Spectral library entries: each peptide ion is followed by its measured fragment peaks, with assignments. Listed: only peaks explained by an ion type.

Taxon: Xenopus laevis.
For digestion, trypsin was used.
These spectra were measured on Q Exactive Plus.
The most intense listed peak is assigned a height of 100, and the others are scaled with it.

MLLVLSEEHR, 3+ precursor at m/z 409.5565
86.097[100] "imm(L/I)"
104.053[50] "imm(M)"
110.071[6] "imm(H)"
175.118[22] "y_1"
185.165[52] "int LV-CO"
199.180[16] "int LL-CO"
213.159[26] "int LV"
217.136[87] "a_2"
227.174[21] "int LL"
245.130[16] "b_2"
312.175[16] "y_2"
385.693[7] "y_6++"
441.219[6] "y_3"
570.259[8] "y_4"
657.292[49] "y_5"
770.374[52] "y_6"
869.435[5] "y_7"
Confidence in the match: 0.99